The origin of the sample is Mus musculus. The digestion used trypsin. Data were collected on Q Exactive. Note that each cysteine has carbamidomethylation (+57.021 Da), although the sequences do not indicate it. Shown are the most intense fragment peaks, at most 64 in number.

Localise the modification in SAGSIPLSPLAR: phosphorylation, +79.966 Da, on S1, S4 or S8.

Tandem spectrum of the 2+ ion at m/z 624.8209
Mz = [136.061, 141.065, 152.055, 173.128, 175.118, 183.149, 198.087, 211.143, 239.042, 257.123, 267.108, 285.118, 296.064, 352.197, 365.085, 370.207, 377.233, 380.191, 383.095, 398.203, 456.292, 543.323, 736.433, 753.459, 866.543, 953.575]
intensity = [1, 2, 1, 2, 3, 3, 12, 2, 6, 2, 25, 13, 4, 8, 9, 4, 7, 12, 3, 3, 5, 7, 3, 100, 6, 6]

What is seen for b2 at 239.042, b3 at 296.064 and y9 at 953.575 fits S1 and does not fit S4. The site that agrees with y7++ at 377.233, y5 at 543.323 and y7 at 753.459 is S1 and not S8. With the modification at S1, the peptide reads S[Phospho]AGSIPLSPLAR.

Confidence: 99%
Identified fragments: 175.118 = y1 | 456.292 = y4 | 543.323 = y5 | 753.459 = y7 | 377.233 = y7++ | 866.543 = y8 | 953.575 = y9 | 239.042 = b2 | 296.064 = b3 | 383.095 = b4 | 736.433 = y7-NH3 | 141.065 = b2-H3PO4 | 198.087 = b3-H3PO4 | 285.118 = b4-H3PO4 | 365.085 = b4-H2O | 398.203 = b5-H3PO4 | 183.149 = IP-CO internal | 211.143 = IP internal